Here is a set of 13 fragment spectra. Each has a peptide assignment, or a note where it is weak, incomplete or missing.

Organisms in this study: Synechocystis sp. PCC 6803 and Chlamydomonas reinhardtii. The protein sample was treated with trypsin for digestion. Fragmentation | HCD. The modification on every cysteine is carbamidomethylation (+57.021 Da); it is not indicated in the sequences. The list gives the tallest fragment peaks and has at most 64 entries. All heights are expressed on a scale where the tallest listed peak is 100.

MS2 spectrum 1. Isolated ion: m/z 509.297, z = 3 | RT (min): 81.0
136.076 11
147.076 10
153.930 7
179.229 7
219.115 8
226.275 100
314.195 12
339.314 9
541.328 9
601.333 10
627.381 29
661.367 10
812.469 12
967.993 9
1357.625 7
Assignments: y6 = 627.38, y6^2 = 314.20, y8 = 812.47, b5 = 601.33, a2 = 219.12
Candidate: M(+15.99)VLQLLGQPAAQLK 60%
Neutral mass: 1524.869 Da

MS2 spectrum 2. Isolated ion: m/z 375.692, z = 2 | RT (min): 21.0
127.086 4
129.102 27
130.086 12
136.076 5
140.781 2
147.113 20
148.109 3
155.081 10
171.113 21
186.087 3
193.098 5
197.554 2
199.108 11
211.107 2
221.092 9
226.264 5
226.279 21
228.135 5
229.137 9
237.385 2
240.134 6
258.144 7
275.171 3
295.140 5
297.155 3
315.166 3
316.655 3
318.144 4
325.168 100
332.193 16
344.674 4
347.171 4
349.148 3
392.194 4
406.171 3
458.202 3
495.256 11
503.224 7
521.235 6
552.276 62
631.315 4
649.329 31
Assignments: y1 = 147.11, y2 = 275.17, y3 = 332.19, y4 = 495.26, y5 = 552.28, y6 = 649.33, y6^2 = 325.17, b2 = 199.11, y1-18 = 129.10, y1-17 = 130.09, y2-17 = 258.14, y3-17 = 315.17, y6-17^2 = 316.66, b5-18 = 458.20, a2 = 171.11, a3 = 228.14, PG-28 internal = 127.09, PG internal = 155.08, GQ internal = 186.09, GY-28 internal = 193.10, GY internal = 221.09, PGY internal = 318.14, YGQ internal = 349.15, GYGQ internal = 406.17, PGYGQ internal = 503.22, immonium Y = 136.08
Candidate: TPGYGQK 99%
Neutral mass: 749.369 Da

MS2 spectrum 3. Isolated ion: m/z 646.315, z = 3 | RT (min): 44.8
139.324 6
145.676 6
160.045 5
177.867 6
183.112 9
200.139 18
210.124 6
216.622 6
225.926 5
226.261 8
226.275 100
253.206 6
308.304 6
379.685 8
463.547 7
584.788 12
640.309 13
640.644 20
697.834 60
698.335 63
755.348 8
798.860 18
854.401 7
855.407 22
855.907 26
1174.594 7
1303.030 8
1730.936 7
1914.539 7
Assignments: y8 = 854.40, y11^2 = 584.79, y13^2 = 697.83, y14^2 = 755.35, y15^2 = 798.86, y16^2 = 855.41, b2-18 = 210.12, a2 = 200.14, parent-18^3 = 640.31, parent-17^3 = 640.64, y13^2 iso1 = 698.34, y16^2 iso1 = 855.91
Candidate: QVLSDPEASRPSSSSSFR 90%
Neutral mass: 1935.923 Da

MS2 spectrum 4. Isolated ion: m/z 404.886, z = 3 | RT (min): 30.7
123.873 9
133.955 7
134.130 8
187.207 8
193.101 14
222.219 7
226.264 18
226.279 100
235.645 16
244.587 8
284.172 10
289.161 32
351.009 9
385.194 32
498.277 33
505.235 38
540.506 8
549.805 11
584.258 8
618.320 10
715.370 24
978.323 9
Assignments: y2 = 289.16, y4 = 505.24, y5 = 618.32, y6 = 715.37, y9^2 = 549.81, b3 = 385.19, b3^2 = 193.10, b4 = 498.28
Candidate: NNRIPLTDNR 99%
Neutral mass: 1211.636 Da

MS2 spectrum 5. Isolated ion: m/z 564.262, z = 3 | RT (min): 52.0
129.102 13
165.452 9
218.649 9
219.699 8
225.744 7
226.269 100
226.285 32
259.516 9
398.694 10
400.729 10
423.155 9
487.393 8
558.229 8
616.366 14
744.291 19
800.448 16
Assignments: y5 = 616.37, y7 = 800.45, y7^2 = 400.73, b5 = 558.23, b7 = 744.29, y1-18 = 129.10
Candidate: ADSHFADM(+15.99)PSLQVEK 90%
Neutral mass: 1689.764 Da

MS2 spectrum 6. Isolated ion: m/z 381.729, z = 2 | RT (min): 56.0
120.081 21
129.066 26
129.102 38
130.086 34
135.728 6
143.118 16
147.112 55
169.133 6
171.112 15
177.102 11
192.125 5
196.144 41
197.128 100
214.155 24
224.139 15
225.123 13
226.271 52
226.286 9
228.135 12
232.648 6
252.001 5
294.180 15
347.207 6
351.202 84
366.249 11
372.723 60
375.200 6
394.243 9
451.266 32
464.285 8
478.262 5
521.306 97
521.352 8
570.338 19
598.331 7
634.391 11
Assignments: y1 = 147.11, y2 = 294.18, y3 = 351.20, y4 = 464.29, y4^2 = 232.65, y5 = 521.31, y6 = 634.39, y1-18 = 129.10, y1-17 = 130.09, b2-18 = 224.14, b2-17 = 225.12, b4-18 = 394.24, b5-18 = 451.27, b6-18 = 598.33, a2 = 214.16, parent-18^2 = 372.72, IG-28 internal = 143.12, IG internal = 171.11, GLG internal = 228.14, GLGF internal = 375.20, immonium F = 120.08
Candidate: QIGLGFK 99%
Neutral mass: 761.443 Da

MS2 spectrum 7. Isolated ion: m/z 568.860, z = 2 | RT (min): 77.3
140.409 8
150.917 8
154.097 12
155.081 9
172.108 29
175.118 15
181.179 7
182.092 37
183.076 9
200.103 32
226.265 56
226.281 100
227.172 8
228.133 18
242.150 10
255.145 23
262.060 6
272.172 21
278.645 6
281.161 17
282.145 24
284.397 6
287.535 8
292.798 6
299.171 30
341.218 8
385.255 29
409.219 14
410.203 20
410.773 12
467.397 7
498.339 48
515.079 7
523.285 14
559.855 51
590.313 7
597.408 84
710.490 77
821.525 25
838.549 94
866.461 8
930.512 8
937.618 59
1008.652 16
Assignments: y1 = 175.12, y2 = 272.17, y3 = 385.26, y4 = 498.34, y5 = 597.41, y6 = 710.49, y7 = 838.55, y8 = 937.62, y9 = 1008.65, b2 = 200.10, b3 = 299.17, y2-17 = 255.15, y7-17 = 821.53, b2-18 = 182.09, b2-17 = 183.08, b3-18 = 281.16, b3-17 = 282.15, b4-18 = 409.22, b4-17 = 410.20, b5-17 = 523.29, a2 = 172.11, parent-18^2 = 559.86, VQ internal = 228.13, QL internal = 242.15, VQL internal = 341.22
Candidate: QAVQLVILPR 99%
Neutral mass: 1135.705 Da

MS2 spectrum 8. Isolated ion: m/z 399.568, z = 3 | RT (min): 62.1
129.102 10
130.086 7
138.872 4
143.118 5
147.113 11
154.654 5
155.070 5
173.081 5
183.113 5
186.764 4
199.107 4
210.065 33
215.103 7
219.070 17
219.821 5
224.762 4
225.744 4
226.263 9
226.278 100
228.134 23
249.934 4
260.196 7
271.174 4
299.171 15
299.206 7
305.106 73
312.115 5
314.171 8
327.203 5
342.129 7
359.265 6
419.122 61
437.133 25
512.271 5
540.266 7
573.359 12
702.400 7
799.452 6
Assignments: y1 = 147.11, y2 = 260.20, y3 = 359.27, y5 = 573.36, y6 = 702.40, y7 = 799.45, b3 = 228.13, b4 = 327.20, y1-17 = 130.09, a2 = 129.10, a4 = 299.21
Candidate: VGAVAPEDVVIK 99%
Neutral mass: 1195.682 Da

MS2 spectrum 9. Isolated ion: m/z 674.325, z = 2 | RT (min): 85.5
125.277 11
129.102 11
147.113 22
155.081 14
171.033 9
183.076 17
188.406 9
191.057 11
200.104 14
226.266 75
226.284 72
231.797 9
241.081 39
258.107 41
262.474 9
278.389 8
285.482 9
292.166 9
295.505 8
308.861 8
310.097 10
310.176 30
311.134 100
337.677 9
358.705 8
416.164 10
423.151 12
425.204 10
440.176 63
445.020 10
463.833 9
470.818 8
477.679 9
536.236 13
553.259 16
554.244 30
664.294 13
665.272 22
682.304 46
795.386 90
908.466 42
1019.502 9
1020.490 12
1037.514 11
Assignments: y1 = 147.11, y2 = 310.18, y3 = 425.20, y4 = 554.24, y5 = 682.30, y6 = 795.39, y7 = 908.47, y8 = 1037.51, b2 = 183.08, b3 = 311.13, b4 = 440.18, b5 = 553.26, y1-18 = 129.10, y2-18 = 292.17, y5-18 = 664.29, y5-17 = 665.27, y8-18 = 1019.50, y8-17 = 1020.49, b4-17 = 423.15, b5-17 = 536.24, a2 = 155.08, AQ internal = 200.10, QE internal = 258.11
Candidate: (-17.03)-QAQELLQEDYK 99%
Neutral mass: 1346.635 Da

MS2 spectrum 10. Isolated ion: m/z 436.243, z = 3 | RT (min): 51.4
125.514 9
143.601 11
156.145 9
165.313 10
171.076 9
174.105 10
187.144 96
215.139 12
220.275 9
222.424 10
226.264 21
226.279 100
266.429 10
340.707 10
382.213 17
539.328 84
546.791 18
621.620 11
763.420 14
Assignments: y5 = 539.33, y7 = 763.42, y7^2 = 382.21, y10^2 = 546.79, b2 = 215.14, a2 = 187.14
Candidate: TLESLSHPGIPR 90%
Neutral mass: 1305.707 Da

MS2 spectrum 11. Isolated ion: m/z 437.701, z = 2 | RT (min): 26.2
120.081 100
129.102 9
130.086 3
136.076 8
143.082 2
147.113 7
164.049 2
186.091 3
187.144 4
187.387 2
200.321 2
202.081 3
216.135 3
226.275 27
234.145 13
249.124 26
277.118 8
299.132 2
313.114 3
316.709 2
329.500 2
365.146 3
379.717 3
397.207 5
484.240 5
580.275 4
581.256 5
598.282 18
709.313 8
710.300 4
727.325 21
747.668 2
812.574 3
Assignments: y1 = 147.11, y2 = 234.15, y3 = 397.21, y4 = 484.24, y5 = 598.28, y6 = 727.33, b2 = 277.12, y1-18 = 129.10, y1-17 = 130.09, y2-18 = 216.14, y5-18 = 580.28, y5-17 = 581.26, y6-18 = 709.31, y6-17 = 710.30, a2 = 249.12, NS internal = 202.08, NSY internal = 365.15, immonium F = 120.08, immonium Y = 136.08
Candidate: FENSYSK 99%
Neutral mass: 873.387 Da

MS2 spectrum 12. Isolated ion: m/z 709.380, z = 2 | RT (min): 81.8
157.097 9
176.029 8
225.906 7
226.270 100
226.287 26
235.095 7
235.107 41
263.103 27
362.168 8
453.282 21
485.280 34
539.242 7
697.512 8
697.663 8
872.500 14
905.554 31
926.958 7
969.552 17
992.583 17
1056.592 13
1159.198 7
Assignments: y7 = 872.50, y8 = 969.55, y8^2 = 485.28, y9 = 1056.59, b2 = 263.10, b3 = 362.17, y8-64 = 905.55, y8-64^2 = 453.28, y9-64 = 992.58, a2 = 235.11
Candidate: DFVSPPQM(+15.99)IVIR 90%
Neutral mass: 1416.745 Da

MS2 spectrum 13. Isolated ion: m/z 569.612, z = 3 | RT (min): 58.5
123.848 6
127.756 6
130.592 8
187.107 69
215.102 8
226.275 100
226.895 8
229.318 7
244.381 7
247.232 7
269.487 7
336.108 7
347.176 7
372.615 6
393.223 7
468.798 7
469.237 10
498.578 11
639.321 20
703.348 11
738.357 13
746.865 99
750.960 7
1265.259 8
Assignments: y3 = 393.22, y5^2 = 347.18, y10^2 = 639.32, y11^2 = 703.35, y11^3 = 469.24, y12^2 = 746.87, b2 = 215.10, y12-17^2 = 738.36, a2 = 187.11
Candidate: DVSQGIREEYHAFR 90%
Neutral mass: 1705.814 Da